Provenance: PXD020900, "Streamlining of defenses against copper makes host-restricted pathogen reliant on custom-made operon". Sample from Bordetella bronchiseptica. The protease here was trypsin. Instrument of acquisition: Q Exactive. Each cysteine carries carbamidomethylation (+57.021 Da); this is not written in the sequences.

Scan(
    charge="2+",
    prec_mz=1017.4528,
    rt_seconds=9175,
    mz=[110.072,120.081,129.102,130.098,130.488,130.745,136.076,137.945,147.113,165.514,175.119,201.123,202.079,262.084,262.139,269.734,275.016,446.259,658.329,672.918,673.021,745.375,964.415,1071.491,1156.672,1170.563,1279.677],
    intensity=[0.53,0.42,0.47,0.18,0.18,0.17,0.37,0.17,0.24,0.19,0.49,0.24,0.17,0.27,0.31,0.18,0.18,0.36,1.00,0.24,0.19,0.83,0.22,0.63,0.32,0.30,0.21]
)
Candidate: IDTSNM[+15.9949]ADVYYSPDALDK, probability 90%
PTMs: oxidation on M6
Formula: C87H132N20O34S
Error: -1.2 ppm
Cleavages seen: 7 of 17
From protein: site-specific DNA-methyltransferase (adenine-specific) (BB0912, A0A0H3LJK0)
Species: Bordetella bronchiseptica
Precursor neutral mass: 2032.891 Da
Residues the ladder does not order: I1-D8, P13-D14, A15-L16
Marked peaks:
  129.10 y1-18
  136.08 Imm-Y
  147.11 y1
  201.12 a2
  202.08 internal SN
  262.08 internal NM[+15.9949]
  262.14 y2
  446.26 y4
  658.33 y6
  745.38 y7
  1071.49 y9
  1170.56 y10